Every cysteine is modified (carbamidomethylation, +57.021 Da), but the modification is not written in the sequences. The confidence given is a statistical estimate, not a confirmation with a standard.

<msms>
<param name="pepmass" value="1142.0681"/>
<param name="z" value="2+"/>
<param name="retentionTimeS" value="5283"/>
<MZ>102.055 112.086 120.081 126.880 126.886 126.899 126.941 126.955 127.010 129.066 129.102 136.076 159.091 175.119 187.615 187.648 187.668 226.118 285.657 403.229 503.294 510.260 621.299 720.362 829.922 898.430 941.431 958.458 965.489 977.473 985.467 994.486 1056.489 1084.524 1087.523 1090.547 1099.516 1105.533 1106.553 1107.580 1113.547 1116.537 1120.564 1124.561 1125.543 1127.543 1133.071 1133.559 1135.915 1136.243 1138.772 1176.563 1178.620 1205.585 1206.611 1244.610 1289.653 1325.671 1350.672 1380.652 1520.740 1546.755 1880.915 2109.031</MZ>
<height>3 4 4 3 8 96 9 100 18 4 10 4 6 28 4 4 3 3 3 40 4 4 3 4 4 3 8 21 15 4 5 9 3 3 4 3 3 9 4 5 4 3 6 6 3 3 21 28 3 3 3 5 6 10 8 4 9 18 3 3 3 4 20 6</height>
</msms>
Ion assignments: y(1) +R = 175.119, y(3) +VE = 403.229, y(9) = 958.458, y(10) +F = 1105.533, y(11) +A = 1176.563, y(12) +L = 1289.653, y(14) +QE = 1546.755, y(17)²⁺ +RQV = 965.489, b(4) = 510.260, b(8) = 994.486, b(9) +L = 1107.580, b(10) +A = 1178.620, b(11) +F = 1325.671, b(17) = 1880.915, b(19) +VE = 2109.031, y(9)-NH3 = 941.431, y(10)-H2O = 1087.523, b(5)-NH3 = 621.299, b(6)-NH3 = 720.362, b(8)-NH3 = 977.473, b(9)-NH3 = 1090.547, prec-H2O²⁺ = 1133.071, prec-NH3²⁺ = 1133.559, immonium E = 102.055, immonium R-NH3 = 112.086, immonium F = 120.081
Likeliest peptide: [-17.0265]-QIERQVQELAFPGSAQDVER
Confidence: probable, 90%
Other contenders: none found
PTMs: cyclisation to pyroglutamate on the N-terminus
Elemental formula: C98H155N29O34
Calculated mass: 2282.1291 Da
Measured neutral mass: 2282.122 Da
Residues the ladder does not order: Q1-E3, Q5-V6, Q7-E8, P12-D17, V18-E19

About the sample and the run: The sample: material: tempeh; extract: SDS lysate, S-Trap tryptic peptides. Proteolysis was carried out with trypsin. Which instrument and fragmentation? Orbitrap Exploris 480 and HCD.